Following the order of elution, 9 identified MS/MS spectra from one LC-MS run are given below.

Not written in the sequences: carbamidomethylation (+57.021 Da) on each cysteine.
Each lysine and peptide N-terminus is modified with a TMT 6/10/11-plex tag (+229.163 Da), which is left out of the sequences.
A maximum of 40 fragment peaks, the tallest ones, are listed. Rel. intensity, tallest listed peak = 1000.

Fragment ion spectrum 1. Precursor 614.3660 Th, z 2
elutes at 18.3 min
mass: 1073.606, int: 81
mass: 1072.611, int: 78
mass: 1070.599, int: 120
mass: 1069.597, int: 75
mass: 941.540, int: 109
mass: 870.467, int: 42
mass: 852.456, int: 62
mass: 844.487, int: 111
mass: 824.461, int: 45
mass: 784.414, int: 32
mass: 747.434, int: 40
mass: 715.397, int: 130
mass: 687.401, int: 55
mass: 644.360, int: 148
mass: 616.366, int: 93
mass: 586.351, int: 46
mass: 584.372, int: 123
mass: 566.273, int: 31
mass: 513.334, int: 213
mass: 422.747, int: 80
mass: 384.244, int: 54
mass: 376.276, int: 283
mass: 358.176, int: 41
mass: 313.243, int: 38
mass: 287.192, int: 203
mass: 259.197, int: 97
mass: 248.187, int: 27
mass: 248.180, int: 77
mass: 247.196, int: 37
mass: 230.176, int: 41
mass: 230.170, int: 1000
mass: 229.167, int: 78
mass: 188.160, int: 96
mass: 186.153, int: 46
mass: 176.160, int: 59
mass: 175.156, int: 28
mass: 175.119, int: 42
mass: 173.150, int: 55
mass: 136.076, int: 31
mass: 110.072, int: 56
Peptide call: GPPYAHK
Conf.: 99%
Matched intensity: 73%
Bond coverage: 6 of 6
Neutral mass: 1226.717 Da
Annotated peaks:
230.170,cleaved tag
376.276,y1
513.334,y2
287.192,b1
644.360,b4
715.397,b5
584.372,y3
844.487,y5
941.540,y6
259.197,a1
616.366,a4
422.747,y5^2
852.456,b6
110.072,immonium H
687.401,a5
384.244,b2
824.461,a6
358.176,internal PPY
747.434,y4
136.076,immonium Y
566.273,internal PPYAH

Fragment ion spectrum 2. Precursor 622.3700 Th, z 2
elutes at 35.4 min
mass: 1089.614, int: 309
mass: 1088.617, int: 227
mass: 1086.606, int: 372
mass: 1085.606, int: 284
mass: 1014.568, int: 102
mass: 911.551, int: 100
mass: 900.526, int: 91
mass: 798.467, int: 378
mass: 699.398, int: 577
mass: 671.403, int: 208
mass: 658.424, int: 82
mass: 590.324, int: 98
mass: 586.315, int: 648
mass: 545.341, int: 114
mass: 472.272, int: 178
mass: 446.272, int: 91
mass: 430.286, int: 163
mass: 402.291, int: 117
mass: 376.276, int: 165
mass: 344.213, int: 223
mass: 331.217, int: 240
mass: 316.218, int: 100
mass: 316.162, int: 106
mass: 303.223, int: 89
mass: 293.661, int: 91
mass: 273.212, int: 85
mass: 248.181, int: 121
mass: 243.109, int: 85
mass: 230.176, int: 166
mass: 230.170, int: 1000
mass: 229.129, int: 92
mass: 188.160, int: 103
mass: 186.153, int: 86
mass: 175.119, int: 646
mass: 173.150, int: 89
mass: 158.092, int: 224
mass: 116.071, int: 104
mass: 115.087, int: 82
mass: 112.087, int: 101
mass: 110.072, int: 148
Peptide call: NQNIVLSAR
Conf.: 99%
Matched intensity: 61%
Bond coverage: 7 of 8
Neutral mass: 1242.725 Da
Annotated peaks:
230.170,cleaved tag
586.315,b3
175.119,y1
699.398,b4
798.467,b5
158.092,y1-NH3
344.213,b1
671.403,a4
472.272,b2
545.341,y5
316.162,y3-NH3
112.087,immonium R-NH3
316.218,a1
911.551,b6
229.129,y2-NH3
446.272,y4
900.526,y8
243.109,internal QN
658.424,y6

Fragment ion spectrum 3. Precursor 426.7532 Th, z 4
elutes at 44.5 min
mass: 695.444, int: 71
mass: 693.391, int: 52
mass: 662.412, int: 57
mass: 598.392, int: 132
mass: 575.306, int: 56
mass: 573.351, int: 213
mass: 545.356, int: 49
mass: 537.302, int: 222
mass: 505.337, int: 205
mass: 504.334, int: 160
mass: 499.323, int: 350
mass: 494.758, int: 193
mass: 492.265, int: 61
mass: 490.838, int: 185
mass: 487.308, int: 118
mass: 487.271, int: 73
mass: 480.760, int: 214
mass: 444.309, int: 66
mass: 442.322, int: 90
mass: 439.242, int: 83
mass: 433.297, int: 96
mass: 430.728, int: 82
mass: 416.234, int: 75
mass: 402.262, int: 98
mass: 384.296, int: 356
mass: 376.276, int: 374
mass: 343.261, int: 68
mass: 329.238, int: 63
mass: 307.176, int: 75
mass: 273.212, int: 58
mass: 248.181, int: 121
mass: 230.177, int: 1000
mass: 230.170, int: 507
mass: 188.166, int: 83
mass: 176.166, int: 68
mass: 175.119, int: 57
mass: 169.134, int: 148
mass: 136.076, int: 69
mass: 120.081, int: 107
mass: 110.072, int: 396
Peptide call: MVDREQLVQK
Conf.: 99%
Matched intensity: 23%
Bond coverage: 5 of 9
Neutral mass: 1702.984 Da
Annotated peaks:
230.170,cleaved tag
376.276,y1
494.758,b6^2
504.334,y2
487.308,y2-NH3
430.728,b5^2
575.306,b3

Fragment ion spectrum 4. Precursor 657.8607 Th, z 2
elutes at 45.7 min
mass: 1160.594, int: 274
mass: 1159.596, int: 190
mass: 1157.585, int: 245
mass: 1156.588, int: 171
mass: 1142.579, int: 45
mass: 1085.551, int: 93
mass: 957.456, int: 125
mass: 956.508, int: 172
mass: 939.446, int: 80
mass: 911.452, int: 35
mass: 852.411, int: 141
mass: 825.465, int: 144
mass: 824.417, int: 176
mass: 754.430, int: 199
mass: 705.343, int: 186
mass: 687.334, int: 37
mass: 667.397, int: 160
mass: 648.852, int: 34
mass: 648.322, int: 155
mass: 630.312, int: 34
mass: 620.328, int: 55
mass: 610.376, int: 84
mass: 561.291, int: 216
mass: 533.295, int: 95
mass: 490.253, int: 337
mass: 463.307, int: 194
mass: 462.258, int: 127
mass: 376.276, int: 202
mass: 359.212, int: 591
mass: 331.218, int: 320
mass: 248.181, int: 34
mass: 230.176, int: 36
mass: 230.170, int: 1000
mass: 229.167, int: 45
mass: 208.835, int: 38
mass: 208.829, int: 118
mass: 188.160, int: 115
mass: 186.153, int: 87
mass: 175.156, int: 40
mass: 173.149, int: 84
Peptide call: EMASGFSK
Conf.: 99%
Matched intensity: 73%
Bond coverage: 7 of 7
Neutral mass: 1313.707 Da
Annotated peaks:
230.170,cleaved tag
359.212,b1
490.253,b2
331.218,a1
561.291,b3
376.276,y1
754.430,y5
463.307,y2
705.343,b5
824.417,a6
956.508,y7
667.397,y4
648.322,b4
825.465,y6
852.411,b6
462.258,a2
533.295,a3
610.376,y3
939.446,b7
620.328,a4
687.334,b5-H2O
911.452,a7
630.312,b4-H2O
648.852,prec-H2O^2

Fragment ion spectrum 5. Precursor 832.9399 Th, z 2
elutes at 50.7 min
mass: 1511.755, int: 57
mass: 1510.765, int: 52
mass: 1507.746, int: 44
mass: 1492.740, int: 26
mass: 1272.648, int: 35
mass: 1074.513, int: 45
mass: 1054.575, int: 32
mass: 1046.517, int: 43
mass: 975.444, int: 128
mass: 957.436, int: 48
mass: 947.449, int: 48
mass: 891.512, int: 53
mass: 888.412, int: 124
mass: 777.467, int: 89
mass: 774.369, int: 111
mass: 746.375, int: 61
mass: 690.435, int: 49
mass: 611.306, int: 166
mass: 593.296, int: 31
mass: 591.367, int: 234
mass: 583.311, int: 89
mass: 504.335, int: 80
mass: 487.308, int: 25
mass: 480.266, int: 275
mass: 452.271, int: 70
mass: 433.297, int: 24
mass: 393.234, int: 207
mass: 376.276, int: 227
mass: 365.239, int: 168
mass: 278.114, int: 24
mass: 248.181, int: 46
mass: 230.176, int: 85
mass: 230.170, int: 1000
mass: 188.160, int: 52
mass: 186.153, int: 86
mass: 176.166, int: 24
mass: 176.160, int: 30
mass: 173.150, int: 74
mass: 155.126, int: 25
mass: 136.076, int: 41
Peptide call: YSMYNSVSQK
Conf.: 99%
Matched intensity: 85%
Bond coverage: 9 of 9
Neutral mass: 1663.865 Da
Annotated peaks:
230.170,cleaved tag
480.266,b2
591.367,y3
376.276,y1
393.234,b1
365.239,a1
611.306,b3
975.444,b6
888.412,b5
774.369,b4
777.467,y5
583.311,a3
504.335,y2
452.271,a2
746.375,a4
891.512,y6
690.435,y4
947.449,a6
957.436,b6-H2O
1074.513,b7
1046.517,a7
136.076,immonium Y
1272.648,y9
1054.575,y7
593.296,b3-H2O
487.308,y2-NH3
278.114,internal YN

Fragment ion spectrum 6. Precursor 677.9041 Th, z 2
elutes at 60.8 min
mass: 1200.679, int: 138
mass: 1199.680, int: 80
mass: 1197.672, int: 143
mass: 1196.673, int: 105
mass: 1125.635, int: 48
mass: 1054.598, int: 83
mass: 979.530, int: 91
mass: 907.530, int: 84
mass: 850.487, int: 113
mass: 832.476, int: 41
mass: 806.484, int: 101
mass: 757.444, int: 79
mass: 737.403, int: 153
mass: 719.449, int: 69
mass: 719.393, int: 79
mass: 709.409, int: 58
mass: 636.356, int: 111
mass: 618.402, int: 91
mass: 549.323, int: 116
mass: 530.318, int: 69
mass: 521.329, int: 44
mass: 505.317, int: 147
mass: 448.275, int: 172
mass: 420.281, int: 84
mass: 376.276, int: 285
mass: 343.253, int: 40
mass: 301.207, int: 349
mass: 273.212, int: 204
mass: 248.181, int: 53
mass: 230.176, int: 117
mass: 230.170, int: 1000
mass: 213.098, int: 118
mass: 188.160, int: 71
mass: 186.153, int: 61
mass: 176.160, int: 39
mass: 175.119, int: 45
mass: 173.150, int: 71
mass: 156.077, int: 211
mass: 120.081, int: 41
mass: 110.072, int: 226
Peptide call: AFTSTLEK
Conf.: 99%
Matched intensity: 67%
Bond coverage: 7 of 7
Neutral mass: 1353.794 Da
Annotated peaks:
230.170,cleaved tag
301.207,b1
376.276,y1
273.212,a1
448.275,b2
737.403,b5
505.317,y2
549.323,b3
850.487,b6
636.356,b4
806.484,y5
979.530,b7
618.402,y3
907.530,y6
420.281,a2
1054.598,y7
719.393,b5-H2O
719.449,y4
709.409,a5
521.329,a3
120.081,immonium F
832.476,b6-H2O

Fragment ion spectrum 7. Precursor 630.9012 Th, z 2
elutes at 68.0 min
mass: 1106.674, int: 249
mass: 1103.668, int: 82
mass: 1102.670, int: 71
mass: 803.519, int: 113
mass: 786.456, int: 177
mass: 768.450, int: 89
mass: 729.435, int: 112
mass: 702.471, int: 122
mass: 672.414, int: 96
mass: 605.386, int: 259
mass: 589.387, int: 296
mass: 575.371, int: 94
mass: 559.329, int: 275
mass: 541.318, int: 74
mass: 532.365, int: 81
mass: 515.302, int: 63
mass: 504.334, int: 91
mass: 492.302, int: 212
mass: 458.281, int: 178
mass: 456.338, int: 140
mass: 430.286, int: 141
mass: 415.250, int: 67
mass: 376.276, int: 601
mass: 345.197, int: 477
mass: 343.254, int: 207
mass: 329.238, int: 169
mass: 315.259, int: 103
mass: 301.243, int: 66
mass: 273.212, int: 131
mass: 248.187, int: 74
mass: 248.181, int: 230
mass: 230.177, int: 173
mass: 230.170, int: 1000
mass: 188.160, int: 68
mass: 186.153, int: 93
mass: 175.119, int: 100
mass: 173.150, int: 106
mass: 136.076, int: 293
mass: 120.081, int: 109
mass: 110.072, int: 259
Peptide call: DLTLGGVK
Conf.: 99%
Matched intensity: 52%
Bond coverage: 7 of 7
Neutral mass: 1259.788 Da
Annotated peaks:
230.170,cleaved tag
376.276,y1
345.197,b1
589.387,y4
559.329,b3
458.281,b2
786.456,b6
430.286,a2
702.471,y5
803.519,y6
729.435,b5
672.414,b4
768.450,b6-H2O
532.365,y3
541.318,b3-H2O

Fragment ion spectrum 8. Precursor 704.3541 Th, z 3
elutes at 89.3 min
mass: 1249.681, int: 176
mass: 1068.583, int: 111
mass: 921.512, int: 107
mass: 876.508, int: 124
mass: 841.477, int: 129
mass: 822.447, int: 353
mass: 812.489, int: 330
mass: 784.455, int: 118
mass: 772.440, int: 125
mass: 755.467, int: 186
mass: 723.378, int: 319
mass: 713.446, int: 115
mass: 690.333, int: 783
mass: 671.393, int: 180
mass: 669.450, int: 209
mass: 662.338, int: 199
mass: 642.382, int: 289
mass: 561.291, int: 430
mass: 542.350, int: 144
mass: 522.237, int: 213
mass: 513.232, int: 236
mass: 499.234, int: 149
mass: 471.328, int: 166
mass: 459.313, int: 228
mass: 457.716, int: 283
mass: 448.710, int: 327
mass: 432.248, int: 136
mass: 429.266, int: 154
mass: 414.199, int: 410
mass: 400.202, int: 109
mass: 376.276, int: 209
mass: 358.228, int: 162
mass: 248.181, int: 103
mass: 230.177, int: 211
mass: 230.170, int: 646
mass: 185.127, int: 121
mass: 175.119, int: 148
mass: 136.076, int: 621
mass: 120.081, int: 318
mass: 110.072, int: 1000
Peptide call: MAEEHSEFVVGFISGSR
Conf.: 99%
Matched intensity: 58%
Bond coverage: 10 of 16
Neutral mass: 2110.040 Da
Annotated peaks:
110.072,immonium H
690.333,b4
230.170,cleaved tag
561.291,b3
414.199,b5^2
822.447,y8
448.710,b6-H2O^2
723.378,y7
120.081,immonium F
457.716,b6^2
513.232,b7-H2O^2
522.237,b7^2
662.338,a4
175.119,y1
432.248,b2
1068.583,y10
921.512,y9

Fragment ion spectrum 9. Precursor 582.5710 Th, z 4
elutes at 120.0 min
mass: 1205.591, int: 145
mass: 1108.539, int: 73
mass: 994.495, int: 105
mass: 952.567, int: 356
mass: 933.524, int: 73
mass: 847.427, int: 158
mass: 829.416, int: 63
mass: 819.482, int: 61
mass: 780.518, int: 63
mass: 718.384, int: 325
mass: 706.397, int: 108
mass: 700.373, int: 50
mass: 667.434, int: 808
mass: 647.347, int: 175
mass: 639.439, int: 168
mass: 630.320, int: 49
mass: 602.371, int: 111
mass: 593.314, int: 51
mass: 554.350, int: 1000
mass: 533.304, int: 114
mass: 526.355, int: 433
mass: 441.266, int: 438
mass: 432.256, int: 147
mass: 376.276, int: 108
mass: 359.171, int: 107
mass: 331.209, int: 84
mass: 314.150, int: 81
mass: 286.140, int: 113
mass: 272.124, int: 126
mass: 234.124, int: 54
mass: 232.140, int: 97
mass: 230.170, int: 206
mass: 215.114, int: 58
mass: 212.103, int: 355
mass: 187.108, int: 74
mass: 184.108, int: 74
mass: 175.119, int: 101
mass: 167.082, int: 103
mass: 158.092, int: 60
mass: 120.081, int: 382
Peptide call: PGGLLLGDVAPNFEANTTVGR
Conf.: 99%
Matched intensity: 89%
Bond coverage: 16 of 20
Neutral mass: 2326.255 Da
Annotated peaks:
554.350,b4
667.434,b5
441.266,b3
526.355,a4
120.081,immonium F
952.567,b8
212.103,internal PN
718.384,y7
230.170,cleaved tag
647.347,y6
639.439,a5
847.427,y8
432.256,y4
1205.591,y11
272.124,internal GDV
533.304,y5
286.140,internal LGD
359.171,internal PNF
994.495,y9
175.119,y1
232.140,y2
331.209,y3
184.108,internal PN-CO
1108.539,y10
780.518,b6
829.416,y8-H2O
158.092,y1-NH3
215.114,y2-NH3
700.373,y7-H2O
630.320,y6-NH3

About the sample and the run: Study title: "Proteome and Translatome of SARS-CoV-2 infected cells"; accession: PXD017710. The specimen is from Homo sapiens. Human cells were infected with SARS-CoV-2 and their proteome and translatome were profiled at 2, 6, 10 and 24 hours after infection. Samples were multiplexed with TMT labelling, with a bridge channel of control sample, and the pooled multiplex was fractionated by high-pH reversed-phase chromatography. Experimental condition: run type: fraction series; material: cells; fraction: 5. Cleaved with trypsin. The fragmentation method was HCD, and the measurements were made on Q Exactive HF.